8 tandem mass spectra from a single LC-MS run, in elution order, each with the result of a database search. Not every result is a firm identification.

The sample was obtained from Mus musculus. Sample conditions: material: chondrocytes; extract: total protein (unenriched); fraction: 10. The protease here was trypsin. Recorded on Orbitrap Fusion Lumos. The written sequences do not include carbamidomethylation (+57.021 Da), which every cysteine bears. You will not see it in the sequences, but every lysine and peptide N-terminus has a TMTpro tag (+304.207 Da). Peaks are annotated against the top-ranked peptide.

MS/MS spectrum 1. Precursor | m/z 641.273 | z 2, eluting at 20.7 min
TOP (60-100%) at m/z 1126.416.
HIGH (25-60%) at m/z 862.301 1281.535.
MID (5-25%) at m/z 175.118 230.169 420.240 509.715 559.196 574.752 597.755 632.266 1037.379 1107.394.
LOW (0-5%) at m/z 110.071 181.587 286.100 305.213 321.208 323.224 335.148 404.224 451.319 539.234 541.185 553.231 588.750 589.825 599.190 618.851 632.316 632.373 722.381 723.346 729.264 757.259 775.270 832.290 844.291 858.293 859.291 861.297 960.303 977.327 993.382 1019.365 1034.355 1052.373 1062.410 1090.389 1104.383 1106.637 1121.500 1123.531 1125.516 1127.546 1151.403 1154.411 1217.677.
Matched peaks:
mz,ion
559.196,y6
775.270,y8
862.301,y9
420.240,b1
723.346,b4
541.185,y6-H2O
757.259,y8-H2O
844.291,y9-H2O
632.266,p-H2O++
1281.535,p
305.213,intact tag
Shortlist: {"DSSEASDSAS with a sodium ion in place of a proton (+21.982 Da) (unlocalised)": "possible"}
Precursor neutral mass: 1280.531 Da

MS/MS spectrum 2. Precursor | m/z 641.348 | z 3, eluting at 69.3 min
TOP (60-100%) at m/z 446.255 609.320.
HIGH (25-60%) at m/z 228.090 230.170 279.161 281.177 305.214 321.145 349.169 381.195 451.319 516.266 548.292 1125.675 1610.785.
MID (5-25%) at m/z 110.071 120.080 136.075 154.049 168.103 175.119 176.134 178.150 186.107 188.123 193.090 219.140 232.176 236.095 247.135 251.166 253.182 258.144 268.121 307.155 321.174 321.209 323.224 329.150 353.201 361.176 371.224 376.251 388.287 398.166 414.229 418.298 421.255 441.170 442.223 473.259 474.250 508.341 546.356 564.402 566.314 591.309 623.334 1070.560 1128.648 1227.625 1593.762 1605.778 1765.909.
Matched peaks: no ion series assigned
Shortlist: no confident match
Precursor neutral mass: 1921.022 Da

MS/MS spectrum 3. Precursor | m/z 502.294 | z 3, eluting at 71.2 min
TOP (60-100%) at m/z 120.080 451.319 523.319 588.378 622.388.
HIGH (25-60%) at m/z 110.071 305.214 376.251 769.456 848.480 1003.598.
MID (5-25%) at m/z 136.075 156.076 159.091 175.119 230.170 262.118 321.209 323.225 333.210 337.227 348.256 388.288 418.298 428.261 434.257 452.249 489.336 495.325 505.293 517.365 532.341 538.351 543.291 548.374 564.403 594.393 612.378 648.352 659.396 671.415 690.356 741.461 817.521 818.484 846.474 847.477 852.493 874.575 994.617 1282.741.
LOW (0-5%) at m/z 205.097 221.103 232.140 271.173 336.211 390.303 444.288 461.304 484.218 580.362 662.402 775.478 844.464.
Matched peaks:
mz,ion
451.319,y1
588.378,y2
376.251,b1
523.319,b2
622.388,b3
769.456,b4
671.415,y3-CH4SO
818.484,y4-CH4SO
852.493,b5-CH4SO
348.256,a1
495.325,a2
594.393,a3
741.461,a4
110.071,Imm-H
120.080,Imm-F
305.214,intact tag
Shortlist: {"AFVFM[Oxidation]HK selected as M+1": "confident"}
Mods: oxidation on M5 | Monoisotopic mass: 1502.8565 Da | Backbone bonds with an ion: 6 of 6 | From protein: Pre-mRNA-splicing factor SYF1 (Xab2, Q9DCD2) | Location: 102-108 | Precursor neutral mass: 1503.860 Da (M+1 peak)

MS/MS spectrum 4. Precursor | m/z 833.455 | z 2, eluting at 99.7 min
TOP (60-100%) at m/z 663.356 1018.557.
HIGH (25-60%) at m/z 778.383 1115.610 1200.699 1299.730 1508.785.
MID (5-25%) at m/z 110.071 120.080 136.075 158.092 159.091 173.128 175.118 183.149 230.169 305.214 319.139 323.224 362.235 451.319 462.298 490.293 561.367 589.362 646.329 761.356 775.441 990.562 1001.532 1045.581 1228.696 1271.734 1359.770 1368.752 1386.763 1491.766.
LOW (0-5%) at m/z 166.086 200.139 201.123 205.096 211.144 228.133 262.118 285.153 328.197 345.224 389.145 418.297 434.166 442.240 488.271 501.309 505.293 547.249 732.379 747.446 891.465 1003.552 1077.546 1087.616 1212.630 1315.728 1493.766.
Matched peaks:
mz,ion
175.118,y1
345.224,y3
663.356,y6
778.383,y7
891.465,y8
1077.546,y9
362.235,b1
490.293,b2
589.362,b3
775.441,b4
1003.552,b6
158.092,y1-NH3
328.197,y3-NH3
442.240,y4-NH3
646.329,y6-NH3
761.356,y7-NH3
462.298,a2
561.367,a3
747.446,a4
285.153,int(NLG)
319.139,int(GFN)
434.166,int(N[Deamidated]GFN)
120.080,Imm-F
159.091,Imm-W
305.214,intact tag
Shortlist: {"GQVWIN[Deamidated]GFNLGR": "confident"}
Mods: deamidation on N6 | Monoisotopic mass: 1664.8959 Da | Backbone bonds with an ion: 8 of 11 | Precursor neutral mass: 1664.895 Da

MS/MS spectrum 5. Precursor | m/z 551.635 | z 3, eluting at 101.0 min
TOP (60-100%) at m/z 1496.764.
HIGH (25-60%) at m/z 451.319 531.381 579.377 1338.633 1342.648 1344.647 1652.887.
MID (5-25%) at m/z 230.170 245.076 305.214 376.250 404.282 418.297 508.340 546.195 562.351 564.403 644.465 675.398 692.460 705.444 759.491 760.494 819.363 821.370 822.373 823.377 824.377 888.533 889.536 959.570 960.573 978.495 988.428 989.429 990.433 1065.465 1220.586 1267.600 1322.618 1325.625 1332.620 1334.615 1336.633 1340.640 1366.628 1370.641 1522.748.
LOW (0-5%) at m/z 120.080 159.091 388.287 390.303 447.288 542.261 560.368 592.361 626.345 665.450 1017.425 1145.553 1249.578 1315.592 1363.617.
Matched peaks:
mz,ion
451.319,y1
508.340,y2
978.495,y5
376.250,b1
447.288,b2
560.368,b3
675.398,b4
1145.553,b7
1652.887,p
120.080,Imm-F
159.091,Imm-W
305.214,intact tag
Shortlist: {"AAIDWFDGK and a sodium ion in place of a proton (+21.982 Da), position not fixed by the fragments": "possible"}
Precursor neutral mass: 1651.883 Da

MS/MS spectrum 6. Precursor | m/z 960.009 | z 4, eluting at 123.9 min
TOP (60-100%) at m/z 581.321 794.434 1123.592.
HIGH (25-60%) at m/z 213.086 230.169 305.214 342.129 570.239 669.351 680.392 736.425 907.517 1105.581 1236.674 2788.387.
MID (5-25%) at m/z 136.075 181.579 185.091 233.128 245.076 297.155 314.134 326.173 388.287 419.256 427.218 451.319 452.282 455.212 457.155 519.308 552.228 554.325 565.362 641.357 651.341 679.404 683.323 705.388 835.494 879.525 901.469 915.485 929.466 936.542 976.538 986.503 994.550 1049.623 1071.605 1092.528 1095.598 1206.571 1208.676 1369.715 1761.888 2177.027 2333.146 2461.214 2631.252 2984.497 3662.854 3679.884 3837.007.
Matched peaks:
mz,ion
451.319,y1
565.362,y2
679.404,y3
736.425,y4
835.494,y5
936.542,y6
1049.623,y7
419.256,b1
669.351,b3
929.466,b5
1092.528,b6
1206.571,b7
2333.146,b14
2461.214,b15
2788.387,b18
680.392,y10-NH3++
651.341,b3-H2O
2984.497,b20-H2O
554.325,a2
641.357,a3
901.469,a5
3837.007,p
136.075,Imm-Y
305.214,intact tag
Shortlist: {"NYSPYYNTIDDLKDQIVDLTVGNNK with a sodium ion in place of a proton (+21.982 Da); the site is not settled": "probable"}
From protein: Keratin, type I cytoskeletal 9 (KRT9, P35527) | Location: 200-224 | Precursor neutral mass: 3836.007 Da

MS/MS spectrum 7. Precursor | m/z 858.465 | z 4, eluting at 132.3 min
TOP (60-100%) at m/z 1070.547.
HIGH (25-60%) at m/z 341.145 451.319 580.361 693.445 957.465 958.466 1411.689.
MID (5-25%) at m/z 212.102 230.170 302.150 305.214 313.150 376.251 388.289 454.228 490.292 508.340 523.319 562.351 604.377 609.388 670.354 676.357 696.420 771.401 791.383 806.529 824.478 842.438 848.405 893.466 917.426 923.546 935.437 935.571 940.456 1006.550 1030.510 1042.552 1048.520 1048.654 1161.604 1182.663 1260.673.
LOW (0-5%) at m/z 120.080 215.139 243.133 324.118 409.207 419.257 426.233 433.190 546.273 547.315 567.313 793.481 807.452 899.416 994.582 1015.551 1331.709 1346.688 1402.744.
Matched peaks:
mz,ion
451.319,y1
508.340,y2
609.388,y3
696.420,y4
824.478,y5
923.546,y6
994.582,y7
1182.663,y9
419.257,b1
490.292,b2
547.315,b3
676.357,b4
791.383,b5
848.405,b6
935.437,b7
1048.520,b8
1161.604,b9
1260.673,b10
1331.709,b11
1402.744,b12
807.452,y5-NH3
917.426,b7-H2O
1030.510,b8-H2O
302.150,int(PFG)
433.190,int(PFGM)
546.273,int(PFGML)
120.080,Imm-F
305.214,intact tag
Shortlist: {"NAGEN[Deamidated]GSLLVAAPFGMLSTISTAVQSTGK": "confident"}
Mods: deamidation on N5 | Monoisotopic mass: 3429.8311 Da | Backbone bonds with an ion: 20 of 28 | From protein: Protein FAM114A2 (Fam114a2, Q8VE88) | Location: 135-163 | Precursor neutral mass: 3429.831 Da

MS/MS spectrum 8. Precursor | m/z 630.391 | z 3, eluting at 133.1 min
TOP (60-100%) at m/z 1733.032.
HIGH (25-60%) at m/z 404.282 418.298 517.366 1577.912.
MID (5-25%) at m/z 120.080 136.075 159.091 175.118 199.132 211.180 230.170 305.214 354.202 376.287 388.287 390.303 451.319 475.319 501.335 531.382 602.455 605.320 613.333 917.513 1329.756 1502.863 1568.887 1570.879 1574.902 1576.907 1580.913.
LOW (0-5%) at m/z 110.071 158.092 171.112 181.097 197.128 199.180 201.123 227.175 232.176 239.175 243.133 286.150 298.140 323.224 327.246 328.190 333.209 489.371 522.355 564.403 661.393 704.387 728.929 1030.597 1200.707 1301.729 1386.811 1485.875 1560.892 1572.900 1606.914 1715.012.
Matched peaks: no ion series assigned
Shortlist: not identified
Precursor neutral mass: 1888.151 Da